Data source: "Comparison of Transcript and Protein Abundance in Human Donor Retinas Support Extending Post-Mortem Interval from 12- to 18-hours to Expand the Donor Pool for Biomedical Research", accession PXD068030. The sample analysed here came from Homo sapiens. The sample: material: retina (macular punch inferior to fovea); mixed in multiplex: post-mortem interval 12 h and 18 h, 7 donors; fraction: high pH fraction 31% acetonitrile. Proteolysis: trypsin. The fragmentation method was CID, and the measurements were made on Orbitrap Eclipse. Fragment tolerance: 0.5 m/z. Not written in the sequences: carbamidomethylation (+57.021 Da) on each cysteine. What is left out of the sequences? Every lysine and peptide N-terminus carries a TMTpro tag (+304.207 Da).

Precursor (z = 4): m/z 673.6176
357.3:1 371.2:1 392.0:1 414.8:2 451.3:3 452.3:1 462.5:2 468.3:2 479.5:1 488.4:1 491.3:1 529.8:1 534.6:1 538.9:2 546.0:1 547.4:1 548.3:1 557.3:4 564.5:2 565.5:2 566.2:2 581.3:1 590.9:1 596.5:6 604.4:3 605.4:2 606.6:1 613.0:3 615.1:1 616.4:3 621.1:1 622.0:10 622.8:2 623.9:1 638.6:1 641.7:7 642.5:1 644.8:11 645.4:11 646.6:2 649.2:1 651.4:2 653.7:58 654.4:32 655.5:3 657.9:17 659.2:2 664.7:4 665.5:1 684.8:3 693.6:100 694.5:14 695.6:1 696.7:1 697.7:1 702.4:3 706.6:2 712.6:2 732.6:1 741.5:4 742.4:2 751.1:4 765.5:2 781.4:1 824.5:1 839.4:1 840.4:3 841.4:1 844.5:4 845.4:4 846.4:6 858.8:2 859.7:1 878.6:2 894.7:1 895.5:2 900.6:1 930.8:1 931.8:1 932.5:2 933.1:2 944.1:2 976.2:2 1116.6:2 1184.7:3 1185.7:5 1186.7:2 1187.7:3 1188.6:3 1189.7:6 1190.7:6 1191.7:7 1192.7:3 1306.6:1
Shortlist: {"WLHSM(ox)TDDPPTTKPLTAR": "99%"}
Mods: oxidation on M5
Theoretical neutral mass: 2690.4347 Da
Precursor error: +2.4 ppm
Intensity explained: 46%
Bond coverage: 6 of 17
Species: Homo sapiens
Neutral mass: 2690.441 Da
Annotation: {"y5": 557.3, "y10 2+": 693.6, "y14 2+": 932.5, "y14 3+": 622.0, "y15 2+": 976.2, "b2": 604.4, "b3": 741.5, "b4 2+": 414.8, "b8 2+": 653.7, "b9 2+": 702.4, "y9 2+ or b8-H2O 2+": 644.8, "b2 isotope": 605.4, "b3 isotope": 742.4}